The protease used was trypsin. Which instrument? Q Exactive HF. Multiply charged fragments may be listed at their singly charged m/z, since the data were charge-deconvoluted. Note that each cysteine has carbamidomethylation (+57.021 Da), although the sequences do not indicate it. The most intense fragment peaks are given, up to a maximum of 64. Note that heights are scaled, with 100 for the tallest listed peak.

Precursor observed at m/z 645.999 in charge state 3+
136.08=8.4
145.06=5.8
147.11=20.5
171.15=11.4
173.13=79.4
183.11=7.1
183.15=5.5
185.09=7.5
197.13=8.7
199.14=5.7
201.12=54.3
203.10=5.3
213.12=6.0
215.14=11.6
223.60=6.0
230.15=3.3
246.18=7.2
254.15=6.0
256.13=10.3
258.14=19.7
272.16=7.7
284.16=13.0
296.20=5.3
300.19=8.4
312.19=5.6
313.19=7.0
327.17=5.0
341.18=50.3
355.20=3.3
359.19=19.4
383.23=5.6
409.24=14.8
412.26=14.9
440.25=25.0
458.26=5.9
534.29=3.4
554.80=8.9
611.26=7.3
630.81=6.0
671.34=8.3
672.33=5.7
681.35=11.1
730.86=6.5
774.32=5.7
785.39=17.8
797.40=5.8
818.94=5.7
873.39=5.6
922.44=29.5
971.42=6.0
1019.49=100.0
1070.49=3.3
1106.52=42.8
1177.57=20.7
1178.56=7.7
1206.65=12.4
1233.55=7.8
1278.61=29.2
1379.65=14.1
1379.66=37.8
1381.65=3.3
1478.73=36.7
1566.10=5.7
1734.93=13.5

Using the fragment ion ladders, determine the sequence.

The neutral mass calculated from the precursor m/z 645.999 and charge 3+ is 1934.975 Da.

Series: y; read from: C-terminus; start: water plus a proton (19.018):
y1 147.11: +128.09 = K
y2 246.18: +99.07 = V
y3 409.24: +163.06 = Y
y5 671.34: +262.10 = a gap, perhaps D + F, or M + M
y6 785.39: +114.05 = N
y7 922.44: +137.05 = H
y8 1019.49: +97.05 = P
y9 1106.52: +87.03 = S
y10 1177.57: +71.05 = A
y11 1278.61: +101.04 = T
y12 1379.66: +101.05 = T
y13 1478.73: +99.07 = V
The whole peptide (MH+) lies 457.25 above the last y ion, matching a stretch that the mass alone does not identify

b-ion ladder, read starting at the N-terminus, from a single proton (1.007):
b2 145.06: +144.05 = a gap, perhaps G + S
b3 258.14: +113.08 = L/I
b4 359.19: +101.05 = T
b5 458.26: +99.07 = V

So far the sequence reads [gap 144.05]LTVVTTASPHN[gap 262.10]YVK, with masses in place of the unread parts. L = Leu or Ile.

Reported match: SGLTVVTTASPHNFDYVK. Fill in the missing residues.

SG accounts for the 144.05 gap (calc. 144.053).
FD accounts for the 262.10 gap (calc. 262.095).
Its calculated mass is 1934.974 Da, and the precursor gives 1934.975.

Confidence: near certain, 99%
Explained peaks:
| m/z | ion |
|---|---|
| 147.11 | y1 |
| 246.18 | y2 |
| 409.24 | y3 |
| 671.34 | y5 |
| 785.39 | y6 |
| 922.44 | y7 |
| 1019.49 | y8 |
| 1106.52 | y9 |
| 1177.57 | y10 |
| 1278.61 | y11 |
| 1379.66 | y12 |
| 1478.73 | y13 |
| 145.06 | b2 |
| 258.14 | b3 |
| 359.19 | b4 |
| 458.26 | b5 |
| 327.17 | y5-H2O(2+) |
| 630.81 | y11-H2O(2+) |
| 730.86 | y13-H2O(2+) |
| 341.18 | b4-H2O |
| 440.25 | b5-H2O |
| 230.15 | a3 |
| 171.15 | int(VV-CO) |
| 173.13 | int(TV-CO) |
| 183.11 | int(TV-H2O) |
| 185.09 | int(SP) |
| 197.13 | int(LT-H2O) |
| 199.14 | int(VV) |
| 201.12 | int(TV) |
| 203.10 | int(TT) |
| 215.14 | int(LT) |
| 256.13 | int(ASP) |
| 300.19 | int(TVV) |
| 611.26 | int(PHNFD) |
| 774.32 | int(PHNFDY) |
| 136.08 | imm. Y |